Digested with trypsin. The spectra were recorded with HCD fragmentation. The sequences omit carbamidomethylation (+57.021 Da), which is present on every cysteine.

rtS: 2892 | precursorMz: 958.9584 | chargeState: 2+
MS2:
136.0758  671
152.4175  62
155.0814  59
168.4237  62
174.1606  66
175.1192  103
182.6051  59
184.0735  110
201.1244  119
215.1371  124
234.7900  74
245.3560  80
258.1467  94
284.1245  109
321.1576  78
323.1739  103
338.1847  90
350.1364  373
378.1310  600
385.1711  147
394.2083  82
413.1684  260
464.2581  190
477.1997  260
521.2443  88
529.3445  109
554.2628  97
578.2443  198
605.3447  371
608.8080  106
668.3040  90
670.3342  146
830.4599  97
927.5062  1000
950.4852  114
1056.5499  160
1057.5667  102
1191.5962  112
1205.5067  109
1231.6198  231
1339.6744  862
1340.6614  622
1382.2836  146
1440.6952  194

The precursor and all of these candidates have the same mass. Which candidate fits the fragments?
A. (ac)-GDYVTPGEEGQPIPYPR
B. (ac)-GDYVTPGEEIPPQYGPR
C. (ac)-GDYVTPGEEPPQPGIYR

(ac)-GDYVTPGEEPPQPGIYR, candidate C.

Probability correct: 99%
Fragment assignments: 175.1192 -> y1 +R, 338.1847 -> y2 +Y, 605.3447 -> y5 +PGI, 830.4599 -> y7 +PQ, 927.5062 -> y8 +P, 464.2581 -> y8++, 1056.5499 -> y9 +E, 1339.6744 -> y12 +PGE, 670.3342 -> y12++, 1440.6952 -> y13 +T, 378.1310 -> b3 +(ac)-GDY, 477.1997 -> b4 +V, 578.2443 -> b5 +T, 321.1576 -> y2-NH3, 350.1364 -> a3, 155.0814 -> internal PG, 201.1244 -> internal VT, 284.1245 -> internal PGE, 323.1739 -> internal PPQ, 385.1711 -> internal TPGE, 413.1684 -> internal PGEE, 136.0758 -> Imm-Y